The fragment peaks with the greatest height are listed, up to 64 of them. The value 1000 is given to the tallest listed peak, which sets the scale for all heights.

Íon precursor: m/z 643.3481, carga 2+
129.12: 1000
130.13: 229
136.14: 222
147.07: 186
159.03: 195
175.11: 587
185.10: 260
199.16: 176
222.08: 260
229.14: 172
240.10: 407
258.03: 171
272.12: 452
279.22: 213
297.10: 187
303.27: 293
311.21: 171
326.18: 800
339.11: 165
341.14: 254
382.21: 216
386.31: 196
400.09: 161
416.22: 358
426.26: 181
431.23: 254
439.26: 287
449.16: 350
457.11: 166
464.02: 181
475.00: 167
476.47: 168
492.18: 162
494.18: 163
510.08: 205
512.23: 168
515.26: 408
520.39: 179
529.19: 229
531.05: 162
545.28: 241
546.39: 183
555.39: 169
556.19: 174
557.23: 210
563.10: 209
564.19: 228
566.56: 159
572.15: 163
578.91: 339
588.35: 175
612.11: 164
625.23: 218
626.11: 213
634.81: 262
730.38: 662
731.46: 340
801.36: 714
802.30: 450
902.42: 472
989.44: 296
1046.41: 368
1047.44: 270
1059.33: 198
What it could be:
1) [-18.0106]-EKGSTASQVLQR [almost certain]
Elemental formula: C53H92N18O19 | Calculated monoisotopic mass: 1284.6786 Da | Organism: Mus musculus | Observed mass: 1284.682 Da | Residues whose order the peaks leave open: E1-K2, S7-Q8
Interpreted peaks: y1 175.11 | y2 303.27 | y3 416.22 | y4 515.26 | y6 730.38 | y7 801.36 | y8 902.42 | y9 989.44 | y10 1046.41 | b2 240.10 | b3 297.10 | b6 556.19 | b8^2 386.31 | b2-H2O 222.08 | b7-H2O 625.23 | a5 457.11 | y6 iso1 731.46 | y7 iso1 802.30 | y10 iso1 1047.44

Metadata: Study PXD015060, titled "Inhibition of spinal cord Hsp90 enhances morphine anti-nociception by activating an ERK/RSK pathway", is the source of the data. The specimen is from Mus musculus. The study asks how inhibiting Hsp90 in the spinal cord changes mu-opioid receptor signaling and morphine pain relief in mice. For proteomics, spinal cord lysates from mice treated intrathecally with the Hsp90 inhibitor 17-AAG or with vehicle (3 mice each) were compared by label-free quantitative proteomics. Conditions of this sample: material: spinal cord lysate; extract: SDS-PAGE gel slice, in-gel trypsin digest. Acquisition was done on Orbitrap Fusion Lumos. Fragment tolerance: 0.5 m/z.